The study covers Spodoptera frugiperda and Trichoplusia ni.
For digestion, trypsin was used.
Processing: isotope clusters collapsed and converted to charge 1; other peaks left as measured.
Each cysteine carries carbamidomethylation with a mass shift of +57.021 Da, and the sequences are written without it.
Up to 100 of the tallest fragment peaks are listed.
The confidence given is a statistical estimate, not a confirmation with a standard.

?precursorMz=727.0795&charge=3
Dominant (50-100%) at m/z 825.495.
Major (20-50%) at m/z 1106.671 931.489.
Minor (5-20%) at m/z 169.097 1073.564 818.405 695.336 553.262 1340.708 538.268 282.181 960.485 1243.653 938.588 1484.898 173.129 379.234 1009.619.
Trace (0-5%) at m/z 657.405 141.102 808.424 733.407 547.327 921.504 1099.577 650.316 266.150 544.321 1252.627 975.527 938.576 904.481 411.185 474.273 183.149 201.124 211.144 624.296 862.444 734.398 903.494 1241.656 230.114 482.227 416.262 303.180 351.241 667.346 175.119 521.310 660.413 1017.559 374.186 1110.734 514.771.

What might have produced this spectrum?
AAPPTDAAPPALPALPALQLGAR (prob. 0.99)

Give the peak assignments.
175.12 -> y1, 303.18 -> y3, 416.26 -> y4, 544.32 -> y5, 657.41 -> y6, 825.50 -> y8, 938.58 -> y9, 1009.62 -> y10, 1106.67 -> y11, 1484.90 -> y15, 553.26 -> b6, 624.30 -> b7, 695.34 -> b8, 960.49 -> b11, 1073.56 -> b12, 1241.66 -> b14, 667.35 -> a8, 141.10 -> int AP-CO, 169.10 -> int AP, 183.15 -> int LP-CO, 211.14 -> int LP, 266.15 -> int APP, 282.18 -> int PAL, 379.23 -> int PPAL, 411.19 -> int PPTD, 482.23 -> int PPTDA, 547.33 -> int PPALPA